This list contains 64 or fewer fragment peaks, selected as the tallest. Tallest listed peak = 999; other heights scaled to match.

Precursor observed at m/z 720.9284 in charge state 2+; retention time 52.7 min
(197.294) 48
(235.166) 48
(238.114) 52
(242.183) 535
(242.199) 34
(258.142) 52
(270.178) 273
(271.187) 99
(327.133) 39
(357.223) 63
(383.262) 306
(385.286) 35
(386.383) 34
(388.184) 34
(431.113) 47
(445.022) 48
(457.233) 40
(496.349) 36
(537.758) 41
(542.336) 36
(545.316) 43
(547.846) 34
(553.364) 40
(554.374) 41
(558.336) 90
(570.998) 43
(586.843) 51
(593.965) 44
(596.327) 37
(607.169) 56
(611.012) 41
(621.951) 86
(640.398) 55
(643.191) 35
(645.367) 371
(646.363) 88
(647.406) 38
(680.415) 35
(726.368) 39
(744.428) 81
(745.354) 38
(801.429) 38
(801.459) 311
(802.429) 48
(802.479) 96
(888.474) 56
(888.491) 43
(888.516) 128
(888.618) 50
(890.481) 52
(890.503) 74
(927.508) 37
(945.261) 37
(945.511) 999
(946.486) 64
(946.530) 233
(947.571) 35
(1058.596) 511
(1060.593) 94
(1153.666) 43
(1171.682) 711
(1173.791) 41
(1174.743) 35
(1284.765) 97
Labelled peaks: 558.336 [y6]; 645.367 [y7 +S]; 744.428 [y8 +V]; 801.459 [y9 +G]; 888.491 [y10 +S]; 945.511 [y11 +G]; 1058.596 [y12 +I]; 1171.682 [y13 +I]; 1284.765 [y14 +I]; 270.178 [b2 +[Carbamidomethyl]-VI]; 383.262 [b3 +I]; 496.349 [b4 +I]; 553.364 [b5 +G]; 640.398 [b6 +S]; 927.508 [y11-H2O]; 1153.666 [y13-H2O]; 242.183 [a2]
Suggested sequence: [Carbamidomethyl]-VIIIGSGVSGLAAAR
Est. probability: 85%
Calculated mass: 1439.8460 Da | Explained intensity: 64% | Protein: Lysine-specific histone demethylase 1A (KDM1A, O60341) | Protein positions: 281-295 | Species: Homo sapiens

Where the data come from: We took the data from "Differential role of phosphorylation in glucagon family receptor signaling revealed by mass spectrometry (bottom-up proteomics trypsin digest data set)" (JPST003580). The sample was sourced from Homo sapiens. Sample conditions: strain: FreeStyle 293-F; material: cells; treatment: vehicle (DMSO); time: 10 min. The digestion used trypsin.